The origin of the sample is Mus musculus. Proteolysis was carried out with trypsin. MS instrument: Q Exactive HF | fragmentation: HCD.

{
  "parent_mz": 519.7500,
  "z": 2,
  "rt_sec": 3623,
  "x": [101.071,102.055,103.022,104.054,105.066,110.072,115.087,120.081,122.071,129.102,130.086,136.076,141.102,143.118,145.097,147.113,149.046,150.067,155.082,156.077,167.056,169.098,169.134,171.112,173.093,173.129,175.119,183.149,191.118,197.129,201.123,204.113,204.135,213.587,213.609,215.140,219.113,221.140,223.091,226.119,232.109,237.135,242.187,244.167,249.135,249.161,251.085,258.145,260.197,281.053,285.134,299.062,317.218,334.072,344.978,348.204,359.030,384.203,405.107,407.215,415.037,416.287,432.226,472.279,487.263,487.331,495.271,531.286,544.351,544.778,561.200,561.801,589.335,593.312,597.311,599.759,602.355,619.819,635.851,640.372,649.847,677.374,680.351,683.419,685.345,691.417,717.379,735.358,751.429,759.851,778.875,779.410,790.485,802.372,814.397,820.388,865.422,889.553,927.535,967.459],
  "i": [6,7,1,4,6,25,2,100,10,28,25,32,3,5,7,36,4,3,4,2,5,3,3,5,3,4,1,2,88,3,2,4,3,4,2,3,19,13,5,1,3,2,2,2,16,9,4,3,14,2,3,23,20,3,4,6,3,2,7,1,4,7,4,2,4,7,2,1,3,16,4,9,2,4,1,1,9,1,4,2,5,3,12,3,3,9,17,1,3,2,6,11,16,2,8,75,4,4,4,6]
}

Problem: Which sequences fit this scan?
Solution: AFCDDAVGLK
Probability: 99%

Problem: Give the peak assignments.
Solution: 147.113 -> y1, 260.197 -> y2, 317.218 -> y3, 416.287 -> y4, 244.167 -> y5^2+, 602.355 -> y6, 717.379 -> y7, 820.388 -> y8, 967.459 -> y9, 219.113 -> b2, 129.102 -> y1-H2O, 130.086 -> y1-NH3, 242.187 -> y2-H2O, 802.372 -> y8-H2O, 191.118 -> a2, 143.118 -> internal-AV-CO, 171.112 -> internal-AV, 223.091 -> internal-FC-CO, 251.085 -> internal-FC, 334.072 -> internal-CDD, 405.107 -> internal-CDDA, 120.081 -> immonium F

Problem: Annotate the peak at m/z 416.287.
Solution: The peak at m/z 416.287 is assigned to y4, which represents the last 4 residues (VGLK), charge 1+.

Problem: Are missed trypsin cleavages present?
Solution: The peptide contains none.